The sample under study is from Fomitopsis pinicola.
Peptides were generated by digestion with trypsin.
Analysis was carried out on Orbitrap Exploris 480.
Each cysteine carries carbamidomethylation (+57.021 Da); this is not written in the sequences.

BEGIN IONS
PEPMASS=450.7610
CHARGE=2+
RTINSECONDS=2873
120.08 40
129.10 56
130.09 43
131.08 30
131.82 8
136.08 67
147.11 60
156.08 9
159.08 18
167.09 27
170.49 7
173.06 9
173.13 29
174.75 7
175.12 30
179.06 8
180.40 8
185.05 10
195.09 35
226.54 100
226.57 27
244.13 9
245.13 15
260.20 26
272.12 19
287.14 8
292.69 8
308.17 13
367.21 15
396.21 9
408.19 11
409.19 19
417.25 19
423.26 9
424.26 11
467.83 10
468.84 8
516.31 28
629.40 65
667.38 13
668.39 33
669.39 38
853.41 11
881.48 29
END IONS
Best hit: DGVLVIER
Estimated confidence: very strong, 98%
Runners-up: none in contention
Molecular formula: C39H69N11O13; Theoretical neutral mass: 899.5076 Da; Mass error: -0.2 ppm; Matched intensity: 17%; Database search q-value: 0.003; Source protein: Uncharacterized protein (FOMPIDRAFT_1116789, S8FY17); Protein positions: 528-535; Precursor neutral mass: 899.507 Da
What each peak is:
  173.06 b2
  175.12 y1
  244.13 a3
  272.12 b3
  417.25 y3
  516.31 y4
  629.40 y5